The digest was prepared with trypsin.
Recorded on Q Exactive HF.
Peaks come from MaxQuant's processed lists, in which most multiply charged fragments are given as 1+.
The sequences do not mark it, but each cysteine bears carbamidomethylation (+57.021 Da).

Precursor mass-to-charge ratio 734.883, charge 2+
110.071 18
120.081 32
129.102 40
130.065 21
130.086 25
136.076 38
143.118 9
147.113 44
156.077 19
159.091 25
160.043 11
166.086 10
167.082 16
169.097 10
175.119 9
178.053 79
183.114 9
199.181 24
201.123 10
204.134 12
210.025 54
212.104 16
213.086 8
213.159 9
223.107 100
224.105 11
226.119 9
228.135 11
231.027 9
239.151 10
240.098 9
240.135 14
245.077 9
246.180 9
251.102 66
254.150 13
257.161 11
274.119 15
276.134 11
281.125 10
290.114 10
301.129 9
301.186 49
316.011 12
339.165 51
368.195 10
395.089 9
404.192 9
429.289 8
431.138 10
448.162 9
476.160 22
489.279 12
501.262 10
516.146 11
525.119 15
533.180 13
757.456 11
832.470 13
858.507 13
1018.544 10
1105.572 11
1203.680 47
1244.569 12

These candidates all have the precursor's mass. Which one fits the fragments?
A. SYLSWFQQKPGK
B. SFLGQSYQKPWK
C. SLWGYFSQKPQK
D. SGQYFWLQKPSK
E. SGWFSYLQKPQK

The answer is A, SYLSWFQQKPGK. Matched b and y ions stand at 7 for A, 1 for B, 2 for C, 1 for D and 1 for E.

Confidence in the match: confident
Ion assignments:
y1: 147.113
y2: 204.134
y3: 301.186
y7: 832.470
y8: 1018.544
y9: 1105.572
b2: 251.102
y1-H2O: 129.102
y1-NH3: 130.086
y8-NH3²⁺: 501.262
a2: 223.107
int FQQ: 404.192
imm. F: 120.081
imm. Y: 136.076
imm. W: 159.091